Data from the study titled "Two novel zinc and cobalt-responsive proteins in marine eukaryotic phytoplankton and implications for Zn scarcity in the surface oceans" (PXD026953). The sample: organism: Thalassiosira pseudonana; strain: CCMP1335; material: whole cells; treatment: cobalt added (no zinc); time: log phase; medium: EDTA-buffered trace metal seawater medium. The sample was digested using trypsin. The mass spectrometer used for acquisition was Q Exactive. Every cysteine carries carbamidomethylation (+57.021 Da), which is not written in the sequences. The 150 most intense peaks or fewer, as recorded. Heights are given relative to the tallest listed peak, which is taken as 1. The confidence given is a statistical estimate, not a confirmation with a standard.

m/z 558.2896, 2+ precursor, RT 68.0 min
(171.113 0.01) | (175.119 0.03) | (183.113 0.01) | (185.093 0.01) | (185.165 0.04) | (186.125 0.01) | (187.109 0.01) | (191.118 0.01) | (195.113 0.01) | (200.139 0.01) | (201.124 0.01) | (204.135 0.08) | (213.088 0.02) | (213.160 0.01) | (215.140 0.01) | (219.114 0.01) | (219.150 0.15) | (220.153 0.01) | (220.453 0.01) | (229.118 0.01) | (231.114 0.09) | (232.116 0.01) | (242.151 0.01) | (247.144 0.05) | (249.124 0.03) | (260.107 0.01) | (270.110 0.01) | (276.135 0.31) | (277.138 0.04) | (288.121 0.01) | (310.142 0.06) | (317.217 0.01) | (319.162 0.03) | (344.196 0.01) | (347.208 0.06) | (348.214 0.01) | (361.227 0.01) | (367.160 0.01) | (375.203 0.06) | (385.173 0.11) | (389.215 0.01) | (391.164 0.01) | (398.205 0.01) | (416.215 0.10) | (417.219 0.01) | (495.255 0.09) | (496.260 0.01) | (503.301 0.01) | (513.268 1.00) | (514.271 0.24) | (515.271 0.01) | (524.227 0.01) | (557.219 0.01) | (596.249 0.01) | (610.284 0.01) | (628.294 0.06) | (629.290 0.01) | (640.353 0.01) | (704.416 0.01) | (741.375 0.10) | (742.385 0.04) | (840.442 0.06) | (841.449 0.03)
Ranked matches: {"GAFVLDPPDGK": "near certain, 99%"}
Error: -1.1 ppm
Matched intensity: 84%
Bond coverage: 7 of 10
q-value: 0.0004
Neutral mass: 1114.565 Da
Residues whose order the peaks leave open: G1-F3, G10-K11
Annotation: 204.135 is y2+ | 319.162 is y3+ | 416.215 is y4+ | 513.268 is y5+ | 628.294 is y6+ | 741.375 is y7+ | 840.442 is y8+ | 276.135 is b3+ | 375.203 is b4+ | 186.125 is y2-H2O+ | 187.109 is y2-NH3+ | 398.205 is y4-H2O+ | 495.255 is y5-H2O+ | 610.284 is y6-H2O+ | 347.208 is a4+ | 185.093 is int. DP-CO | 185.165 is int. VL-CO | 191.118 is int. AF-CO | 195.113 is int. PP | 201.124 is int. LD-CO | 213.088 is int. DP | 213.160 is int. VL | 219.114 is int. AF | 219.150 is int. FV-CO | 229.118 is int. LD | 247.144 is int. FV | 270.110 is int. PDG | 310.142 is int. DPP | 367.160 is int. PPDG | 220.153 is int. FV-CO iso1 | 277.138 is b3+ iso1 | 348.214 is a4+ iso1 | 417.219 is y4+ iso1 | 496.260 is y5-H2O+ iso1 | 514.271 is y5+ iso1 | 515.271 is y5+ iso2 | 841.449 is y8+ iso1